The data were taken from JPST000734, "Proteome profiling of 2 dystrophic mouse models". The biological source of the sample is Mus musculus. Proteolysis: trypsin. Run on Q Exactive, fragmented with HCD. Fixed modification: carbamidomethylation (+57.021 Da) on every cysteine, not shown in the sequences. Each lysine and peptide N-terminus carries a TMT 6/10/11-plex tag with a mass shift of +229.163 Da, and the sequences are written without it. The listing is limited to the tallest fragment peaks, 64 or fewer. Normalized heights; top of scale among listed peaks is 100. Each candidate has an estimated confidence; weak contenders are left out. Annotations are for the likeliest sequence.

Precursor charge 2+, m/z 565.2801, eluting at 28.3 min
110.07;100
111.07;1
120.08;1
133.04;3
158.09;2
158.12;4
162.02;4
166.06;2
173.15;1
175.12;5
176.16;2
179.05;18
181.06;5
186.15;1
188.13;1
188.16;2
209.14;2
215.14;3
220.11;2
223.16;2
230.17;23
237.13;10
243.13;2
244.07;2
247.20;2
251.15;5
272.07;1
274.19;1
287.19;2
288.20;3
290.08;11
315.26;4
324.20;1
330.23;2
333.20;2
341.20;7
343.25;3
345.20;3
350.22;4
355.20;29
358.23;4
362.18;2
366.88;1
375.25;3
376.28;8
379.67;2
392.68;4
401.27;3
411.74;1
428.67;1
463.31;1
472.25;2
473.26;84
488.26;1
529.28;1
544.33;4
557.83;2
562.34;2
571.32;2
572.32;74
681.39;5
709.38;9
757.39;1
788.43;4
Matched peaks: 179.05 (y(1)) | 287.19 (b(1)) | 358.23 (b(2)) | 473.26 (b(3)) | 572.32 (b(4)) | 709.38 (b(5)) | 355.20 (b(5) 2+) | 411.74 (b(6) 2+) | 290.08 (y(2)-H2O) | 330.23 (a(2)) | 544.33 (a(4)) | 681.39 (a(5)) | 209.14 (VH-CO internal) | 215.14 (LE-CO internal) | 223.16 (HL-CO internal) | 237.13 (VH internal) | 243.13 (LE internal) | 251.15 (HL internal) | 350.22 (VHL internal) | 110.07 (immonium H) | 133.04 (immonium C(cam)) | 230.17 (cleaved tag)
Sequences that fit:
- GADVHLEC, firm, 99%
Formula: C44[13C]4H77N12[15N]O16S
Calculated monoisotopic mass: 1128.5436 Da
Error: +1.8 ppm
Backbone bonds with an ion: 7 of 7
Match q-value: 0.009
Protein: Titin (Ttn, A2ASS6)
Taxon: Mus musculus
Neutral mass: 1128.546 Da
Peptide ends: one end was not made by the enzyme
Order not fixed by the main ion series: none